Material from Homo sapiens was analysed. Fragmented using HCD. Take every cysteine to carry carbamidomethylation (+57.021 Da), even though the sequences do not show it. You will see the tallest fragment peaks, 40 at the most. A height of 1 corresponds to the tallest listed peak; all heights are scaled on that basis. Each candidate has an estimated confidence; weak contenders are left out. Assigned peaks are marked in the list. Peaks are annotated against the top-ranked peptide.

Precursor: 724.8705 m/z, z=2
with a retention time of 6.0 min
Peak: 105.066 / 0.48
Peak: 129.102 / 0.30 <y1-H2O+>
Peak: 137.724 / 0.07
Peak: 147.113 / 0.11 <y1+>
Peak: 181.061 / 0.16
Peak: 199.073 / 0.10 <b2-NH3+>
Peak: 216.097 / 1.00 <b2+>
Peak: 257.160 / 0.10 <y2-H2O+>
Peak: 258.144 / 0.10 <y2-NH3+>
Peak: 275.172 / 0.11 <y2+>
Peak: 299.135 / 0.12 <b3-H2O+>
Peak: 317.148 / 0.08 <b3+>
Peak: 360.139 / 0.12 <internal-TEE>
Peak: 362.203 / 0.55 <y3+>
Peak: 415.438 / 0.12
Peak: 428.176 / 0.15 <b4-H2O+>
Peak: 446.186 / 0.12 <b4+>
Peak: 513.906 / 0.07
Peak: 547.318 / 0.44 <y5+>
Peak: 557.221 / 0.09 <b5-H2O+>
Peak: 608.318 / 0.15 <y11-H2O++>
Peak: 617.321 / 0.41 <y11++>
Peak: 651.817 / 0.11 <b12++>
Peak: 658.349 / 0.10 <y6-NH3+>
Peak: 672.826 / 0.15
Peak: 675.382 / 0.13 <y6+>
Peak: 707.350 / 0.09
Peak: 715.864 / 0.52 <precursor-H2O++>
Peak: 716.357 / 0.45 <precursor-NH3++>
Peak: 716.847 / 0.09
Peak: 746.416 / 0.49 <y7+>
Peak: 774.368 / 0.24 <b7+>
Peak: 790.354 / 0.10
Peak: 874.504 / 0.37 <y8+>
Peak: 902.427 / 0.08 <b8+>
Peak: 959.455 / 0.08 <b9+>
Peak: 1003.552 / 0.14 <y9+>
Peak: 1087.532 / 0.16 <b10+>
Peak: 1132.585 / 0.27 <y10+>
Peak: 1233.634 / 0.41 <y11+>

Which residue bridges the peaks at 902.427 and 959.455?
The match is glycine (G): gap 57.028, residue mass 57.021.

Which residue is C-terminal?
Lysine, written K.

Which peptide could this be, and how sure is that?
SQTEEKAQGKSQK - 99%

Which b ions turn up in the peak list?
b2, b3, b4, b7, b8, b9, b10 and b12.

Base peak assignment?
At m/z 216.097: b2+, corresponding to the first 2 residues (SQ), charge 1+.

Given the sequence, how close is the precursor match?
The mass error is -0.2 ppm, as the calculated m/z is 724.8706.

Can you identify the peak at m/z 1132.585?
m/z 1132.585 is assigned as y10+, that is, the last 10 residues (EEKAQGKSQK), charge 1+.